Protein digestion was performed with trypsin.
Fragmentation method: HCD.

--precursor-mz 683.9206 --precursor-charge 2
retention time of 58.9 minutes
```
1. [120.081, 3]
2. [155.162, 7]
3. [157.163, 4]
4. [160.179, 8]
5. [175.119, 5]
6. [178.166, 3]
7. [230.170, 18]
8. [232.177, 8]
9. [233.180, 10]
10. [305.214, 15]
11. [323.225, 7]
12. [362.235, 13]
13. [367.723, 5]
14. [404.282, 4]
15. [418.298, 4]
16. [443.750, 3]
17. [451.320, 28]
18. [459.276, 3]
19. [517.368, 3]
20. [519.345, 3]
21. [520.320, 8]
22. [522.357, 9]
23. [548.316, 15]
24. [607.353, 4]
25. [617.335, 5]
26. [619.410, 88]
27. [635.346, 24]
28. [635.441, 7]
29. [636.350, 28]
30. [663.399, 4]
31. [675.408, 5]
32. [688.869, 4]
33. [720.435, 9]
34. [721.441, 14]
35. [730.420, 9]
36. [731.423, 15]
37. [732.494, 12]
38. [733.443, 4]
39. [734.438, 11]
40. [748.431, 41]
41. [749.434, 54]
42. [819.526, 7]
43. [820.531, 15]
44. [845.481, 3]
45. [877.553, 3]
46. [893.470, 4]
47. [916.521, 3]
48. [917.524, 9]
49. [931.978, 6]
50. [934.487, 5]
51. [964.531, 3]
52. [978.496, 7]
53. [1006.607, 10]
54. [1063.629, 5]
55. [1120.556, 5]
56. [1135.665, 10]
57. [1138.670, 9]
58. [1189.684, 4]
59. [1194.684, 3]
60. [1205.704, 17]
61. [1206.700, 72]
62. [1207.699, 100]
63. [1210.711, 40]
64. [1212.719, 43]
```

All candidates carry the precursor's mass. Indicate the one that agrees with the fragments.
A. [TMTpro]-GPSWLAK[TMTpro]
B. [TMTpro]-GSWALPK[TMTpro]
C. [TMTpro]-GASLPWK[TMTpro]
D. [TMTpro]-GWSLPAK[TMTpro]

[TMTpro]-GWSLPAK[TMTpro] (D). Looking at matched b and y ions, we get 6 for A, 5 for B, 4 for C and 11 for D.

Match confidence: 99%
Ion assignments:
- 451.320: y1
- 522.357: y2
- 619.410: y3
- 732.494: y4
- 819.526: y5
- 362.235: b1
- 548.316: b2
- 635.346: b3
- 748.431: b4
- 845.481: b5
- 916.521: b6
- 617.335: b3-H2O
- 730.420: b4-H2O
- 520.320: a2
- 607.353: a3
- 720.435: a4
- 675.408: p-NH3 2+
- 305.214: cleaved tag